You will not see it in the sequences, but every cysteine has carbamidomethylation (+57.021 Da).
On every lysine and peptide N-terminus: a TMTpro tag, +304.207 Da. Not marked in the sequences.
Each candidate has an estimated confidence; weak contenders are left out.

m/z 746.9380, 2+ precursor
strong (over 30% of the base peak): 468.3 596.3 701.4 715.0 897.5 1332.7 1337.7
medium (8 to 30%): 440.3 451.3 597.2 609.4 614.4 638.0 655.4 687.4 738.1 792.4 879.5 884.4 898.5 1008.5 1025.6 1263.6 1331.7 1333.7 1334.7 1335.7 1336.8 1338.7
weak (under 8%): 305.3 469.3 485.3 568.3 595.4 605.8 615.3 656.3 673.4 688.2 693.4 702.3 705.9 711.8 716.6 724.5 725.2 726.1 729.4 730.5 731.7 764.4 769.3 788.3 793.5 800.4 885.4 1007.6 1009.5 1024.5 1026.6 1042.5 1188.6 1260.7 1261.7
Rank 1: YQPVSYK
Probability: 99%
Mods: only the fixed ones; Formula: C58[13C]14H111N11[15N]4O18; Precursor error: +2.1 ppm; Backbone bonds with an ion: 6 of 6; Precursor neutral mass: 1491.861 Da; Residues the ladder does not order: none
Ions assigned:
ion	m/z
a1	440.3
y1	451.3
b1	468.3
b1 isotope	469.3
a2	568.3
b2	596.3
b2 isotope	597.2
y2	614.4
y2 isotope	615.3
b3	693.4
y3	701.4
y3 isotope	702.3
precursor-H2O 2+	738.1
a4	764.4
b4	792.4
b4 isotope	793.5
y4	800.4
b5 or y5-H2O	879.5
y5	897.5
y5 isotope	898.5
y6-H2O	1007.6
y6-NH3	1008.5
y6-NH3 isotope	1009.5
b6-H2O	1024.5
y6	1025.6
y6 isotope	1026.6
b6	1042.5

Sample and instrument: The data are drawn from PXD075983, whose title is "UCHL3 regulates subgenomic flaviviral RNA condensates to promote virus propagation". Taxon: Homo sapiens. Conditions of this sample: strain: HEK293; material: streptavidin pulldown of cell lysate; extract: biotinylated proteins (BASU proximity labelling, streptavidin enrichment); mixed conditions: ZIKV sfRNA-BoxB or control RNA motif, Zika virus or mock infection. Enzyme: trypsin. Instrument: Q Exactive HF, CID. Low-resolution MS/MS; allow 0.5 m/z on fragment masses.